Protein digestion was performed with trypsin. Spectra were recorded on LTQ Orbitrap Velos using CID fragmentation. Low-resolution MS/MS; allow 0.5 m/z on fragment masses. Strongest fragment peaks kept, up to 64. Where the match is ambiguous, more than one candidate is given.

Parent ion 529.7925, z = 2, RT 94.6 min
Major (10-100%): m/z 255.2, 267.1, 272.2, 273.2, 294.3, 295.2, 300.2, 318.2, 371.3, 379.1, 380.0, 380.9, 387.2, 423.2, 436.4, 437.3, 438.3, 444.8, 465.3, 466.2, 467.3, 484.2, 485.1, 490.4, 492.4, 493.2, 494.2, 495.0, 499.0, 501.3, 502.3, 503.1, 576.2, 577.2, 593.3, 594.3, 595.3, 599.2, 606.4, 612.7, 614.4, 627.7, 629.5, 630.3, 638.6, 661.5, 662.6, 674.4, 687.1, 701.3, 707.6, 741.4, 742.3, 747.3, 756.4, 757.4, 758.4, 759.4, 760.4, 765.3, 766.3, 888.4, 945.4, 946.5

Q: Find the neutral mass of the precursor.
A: 1057.570 Da = 2 × (m/z − 1.00728).

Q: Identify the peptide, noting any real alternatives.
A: IGFFQGDIR[Label:13C(6)] (secure, 99%)

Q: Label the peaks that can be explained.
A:
y_2	294.3
b_3-H2O	300.2
b_3	318.2
y_6++	371.3
y_7++	444.8
b_4	465.3
y_4	466.2
y_4 isotope	467.3
y_5-NH3	577.2
b_5	593.3
y_5	594.3
y_5 isotope	595.3
y_6	741.4
y_6 isotope	742.3
b_7-H2O	747.3
b_7	765.3
b_7 isotope	766.3
y_7	888.4
y_8	945.4
y_8 isotope	946.5

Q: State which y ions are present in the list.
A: y2, y4, y5, y6, y7 and y8.

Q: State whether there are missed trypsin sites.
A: Zero.

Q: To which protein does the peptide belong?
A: Long-chain-fatty-acid--CoA ligase 1 (ACSL1, P33121), residues 341 to 349.

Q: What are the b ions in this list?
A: b3, b4, b5 and b7.